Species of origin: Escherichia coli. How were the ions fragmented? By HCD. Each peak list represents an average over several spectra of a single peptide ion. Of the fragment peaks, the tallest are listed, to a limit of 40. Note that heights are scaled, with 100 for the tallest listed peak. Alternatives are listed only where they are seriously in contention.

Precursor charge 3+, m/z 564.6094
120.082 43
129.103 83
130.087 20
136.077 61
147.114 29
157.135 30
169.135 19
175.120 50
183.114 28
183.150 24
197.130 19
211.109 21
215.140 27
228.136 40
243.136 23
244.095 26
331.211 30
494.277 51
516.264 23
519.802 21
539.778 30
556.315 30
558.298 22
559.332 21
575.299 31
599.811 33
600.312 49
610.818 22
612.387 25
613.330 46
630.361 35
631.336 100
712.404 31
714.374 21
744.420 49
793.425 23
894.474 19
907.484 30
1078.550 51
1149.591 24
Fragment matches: y1 +R 175.120, y3 +GV 331.211, y4 +Y 494.277, y5 +H 631.336, y6 +I 744.420, y7 +Y 907.484, y9 +GN 1078.550, y9++ 539.778, y10 +A 1149.591, y10++ 575.299, y11++ +A 610.818, b2 +IN 228.136, b2-NH3 211.109, internal NE 244.095, imm. Y 136.077
Candidate: INEDAAGNYIHYGVR
Chance of being right: 99%
Modified residues: none | Calculated mass: 1690.8063 Da | Intensity explained: 45% | Cleavages seen: 10 of 14 | Organism: Escherichia coli | Residues the ladder does not order: I1-N2, E3-D4, G7-N8, G13-V14